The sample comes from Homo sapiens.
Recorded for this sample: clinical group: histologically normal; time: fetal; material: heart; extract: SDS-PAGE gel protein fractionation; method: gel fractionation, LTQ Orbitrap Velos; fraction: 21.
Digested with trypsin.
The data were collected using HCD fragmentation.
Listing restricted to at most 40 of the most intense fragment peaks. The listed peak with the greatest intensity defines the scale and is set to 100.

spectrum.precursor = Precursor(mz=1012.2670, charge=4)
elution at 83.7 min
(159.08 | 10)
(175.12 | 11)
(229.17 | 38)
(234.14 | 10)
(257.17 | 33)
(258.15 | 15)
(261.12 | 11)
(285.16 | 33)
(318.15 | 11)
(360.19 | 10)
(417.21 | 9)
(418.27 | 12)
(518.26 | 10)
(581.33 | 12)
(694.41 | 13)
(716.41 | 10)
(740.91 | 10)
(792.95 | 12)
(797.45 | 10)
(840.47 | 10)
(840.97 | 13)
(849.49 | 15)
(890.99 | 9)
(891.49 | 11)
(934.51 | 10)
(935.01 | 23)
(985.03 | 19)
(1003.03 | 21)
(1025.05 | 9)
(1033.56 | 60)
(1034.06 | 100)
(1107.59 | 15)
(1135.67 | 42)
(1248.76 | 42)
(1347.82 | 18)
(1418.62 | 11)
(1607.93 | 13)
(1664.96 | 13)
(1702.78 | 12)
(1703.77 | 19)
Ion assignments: 175.12 y1 +R, 716.41 y6, 840.47 y14^2, 890.99 y15^2 +T, 934.51 y16^2 +S, 985.03 y17^2 +T, 1033.56 y18^2 +P, 285.16 b2-18, 1702.78 b14-18, 840.97 y14^2+i, 891.49 y15^2+i, 1034.06 y18^2+i, 1703.77 b14-18+i
Leading candidate: [Acetyl]-LFDQFFGEHLLESDLFPTSTSLSPFYLRPPSFLR, probability 0.60; alternatively another sequence or form, probability 0.40
Probably mixed in: TGVTGPYVLGTGLILYALSK [z=2] - 159.08 b2, 234.14 y2, 258.15 b3, 418.27 y4, 581.33 y5, 694.41 y6, 1135.67 y11, 1248.76 y12, 1347.82 y13, 1607.93 y15, 1664.96 y16